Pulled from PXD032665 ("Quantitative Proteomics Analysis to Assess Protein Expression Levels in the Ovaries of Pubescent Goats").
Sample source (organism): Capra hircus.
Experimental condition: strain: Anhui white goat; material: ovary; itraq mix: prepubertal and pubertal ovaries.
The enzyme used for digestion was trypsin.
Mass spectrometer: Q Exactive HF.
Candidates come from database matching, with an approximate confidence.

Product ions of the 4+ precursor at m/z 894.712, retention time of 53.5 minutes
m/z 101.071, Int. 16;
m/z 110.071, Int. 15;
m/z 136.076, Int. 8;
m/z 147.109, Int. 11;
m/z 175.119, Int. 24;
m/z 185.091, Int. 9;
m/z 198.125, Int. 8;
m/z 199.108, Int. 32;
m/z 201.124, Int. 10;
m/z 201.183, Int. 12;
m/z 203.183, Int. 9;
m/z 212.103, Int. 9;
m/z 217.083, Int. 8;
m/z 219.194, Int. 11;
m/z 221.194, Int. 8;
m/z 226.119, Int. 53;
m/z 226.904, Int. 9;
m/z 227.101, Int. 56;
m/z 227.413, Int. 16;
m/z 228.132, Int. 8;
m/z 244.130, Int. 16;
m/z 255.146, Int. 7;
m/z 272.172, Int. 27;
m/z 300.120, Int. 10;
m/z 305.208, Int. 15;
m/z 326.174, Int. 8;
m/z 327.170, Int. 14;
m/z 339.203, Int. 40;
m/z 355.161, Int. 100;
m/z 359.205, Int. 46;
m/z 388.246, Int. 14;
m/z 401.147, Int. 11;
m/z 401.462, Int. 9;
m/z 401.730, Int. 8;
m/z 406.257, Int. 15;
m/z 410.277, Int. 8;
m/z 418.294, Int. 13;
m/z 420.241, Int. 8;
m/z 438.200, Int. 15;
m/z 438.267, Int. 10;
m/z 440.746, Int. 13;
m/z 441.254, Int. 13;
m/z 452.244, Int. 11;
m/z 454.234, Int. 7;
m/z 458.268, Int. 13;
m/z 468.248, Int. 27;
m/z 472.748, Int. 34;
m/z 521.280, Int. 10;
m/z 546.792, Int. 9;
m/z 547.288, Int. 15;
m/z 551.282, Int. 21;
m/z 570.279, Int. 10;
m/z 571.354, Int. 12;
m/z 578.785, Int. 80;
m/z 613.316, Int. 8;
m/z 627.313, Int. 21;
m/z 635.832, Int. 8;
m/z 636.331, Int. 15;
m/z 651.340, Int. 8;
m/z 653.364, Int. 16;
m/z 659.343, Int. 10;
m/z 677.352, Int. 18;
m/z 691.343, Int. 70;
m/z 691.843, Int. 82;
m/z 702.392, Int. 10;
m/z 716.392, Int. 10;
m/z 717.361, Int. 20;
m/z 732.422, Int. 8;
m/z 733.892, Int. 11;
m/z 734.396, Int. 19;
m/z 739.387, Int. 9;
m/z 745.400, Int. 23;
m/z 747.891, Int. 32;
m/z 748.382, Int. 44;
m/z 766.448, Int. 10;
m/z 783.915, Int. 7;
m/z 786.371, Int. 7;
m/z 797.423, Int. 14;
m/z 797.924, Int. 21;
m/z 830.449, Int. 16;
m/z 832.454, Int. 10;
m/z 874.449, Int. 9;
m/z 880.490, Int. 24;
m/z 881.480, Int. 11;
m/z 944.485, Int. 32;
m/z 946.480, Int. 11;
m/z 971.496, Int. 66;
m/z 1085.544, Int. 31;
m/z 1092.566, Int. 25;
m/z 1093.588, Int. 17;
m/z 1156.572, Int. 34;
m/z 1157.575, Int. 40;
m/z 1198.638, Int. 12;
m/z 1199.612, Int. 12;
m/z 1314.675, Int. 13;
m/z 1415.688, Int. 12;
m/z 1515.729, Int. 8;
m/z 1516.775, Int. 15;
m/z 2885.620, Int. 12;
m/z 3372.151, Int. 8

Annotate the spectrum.
imm(Q) 101.07
imm(H) 110.07
y_1 175.12
y_2-NH3 255.15
y_2 272.17
int PQL 339.20
int PEQ 355.16
y_3 359.21
int PEC[+71.0371] 401.15
int PDPQ 438.20
int PQLV 438.27
y_4-NH3 441.25
b_1 452.24
y_4 458.27
int PEQI 468.25
b_5^2+ 472.75
b_6^2+ 521.28
int PDPQL 551.28
b_7-NH3^2+ 570.28
y_5 571.35
b_7^2+ 578.79
b_8^2+ 627.31
b_3-CH4SO 653.36
b_9^2+ 691.34
b_9^2+ 13C 691.84
b_3 717.36
b_10-NH3^2+ 739.39
y_6 745.40
b_10^2+ 747.89
b_4-CH4SO 766.45
b_11^2+ 797.42
b_11^2+ 13C 797.92
b_4 830.45
y_7 874.45
b_5-CH4SO 880.49
b_5 944.49
y_8 971.50
y_9 1085.54
b_7-CH4SO 1092.57
b_7 1156.57
b_7 13C 1157.58
y_10 1198.64
y_13 1515.73

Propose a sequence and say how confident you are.
[+304.2054]-M[+15.9949]QHLNPDPQLVPEQITTDINPEC[+71.0371]LVSPR [strong, 90%]

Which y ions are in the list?
y1, y2, y3, y4, y5, y6, y7, y8, y9, y10 and y13.

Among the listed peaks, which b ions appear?
b1, b3, b4, b5, b6, b7, b8, b9, b10 and b11.